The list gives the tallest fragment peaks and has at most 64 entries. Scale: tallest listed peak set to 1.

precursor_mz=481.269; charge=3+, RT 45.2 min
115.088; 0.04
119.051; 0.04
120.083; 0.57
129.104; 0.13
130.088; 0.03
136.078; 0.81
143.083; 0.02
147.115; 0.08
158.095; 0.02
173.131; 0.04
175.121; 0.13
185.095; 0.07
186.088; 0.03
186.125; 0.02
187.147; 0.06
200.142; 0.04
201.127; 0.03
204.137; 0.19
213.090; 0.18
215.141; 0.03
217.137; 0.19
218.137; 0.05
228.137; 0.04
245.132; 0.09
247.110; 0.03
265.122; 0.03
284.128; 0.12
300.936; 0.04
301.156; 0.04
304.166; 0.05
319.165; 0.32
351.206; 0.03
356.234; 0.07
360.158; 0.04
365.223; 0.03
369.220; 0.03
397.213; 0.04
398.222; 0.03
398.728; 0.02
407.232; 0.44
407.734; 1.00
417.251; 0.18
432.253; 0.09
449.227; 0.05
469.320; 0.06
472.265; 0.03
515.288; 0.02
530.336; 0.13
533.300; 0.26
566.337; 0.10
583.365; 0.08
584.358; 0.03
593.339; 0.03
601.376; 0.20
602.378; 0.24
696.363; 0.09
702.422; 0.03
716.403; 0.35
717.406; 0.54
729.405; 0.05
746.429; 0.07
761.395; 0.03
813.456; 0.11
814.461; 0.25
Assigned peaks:
147.115 y1
204.137 y2
319.165 y3
432.253 y4
533.300 y5
696.363 y6
356.234 b3
469.320 b4
583.365 b5
746.429 b6
129.104 y1-H2O
130.088 y1-NH3
186.125 y2-H2O
301.156 y3-H2O
515.288 y5-H2O
566.337 b5-NH3
729.405 b6-NH3
136.078 imm(Y)
Putative peptide: KNILNYYTIN(+0.98)GK
Probability: 99%
Elemental formula: C66H104N16O20; Monoisotopic mass: 1440.7613 Da; Matched intensity: 30%; Order taken from the database: K1-I3

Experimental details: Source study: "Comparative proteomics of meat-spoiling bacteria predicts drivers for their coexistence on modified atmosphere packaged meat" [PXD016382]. Protease: trypsin. Tandem mass spectra were obtained on Q Exactive HF-X by means of HCD fragmentation.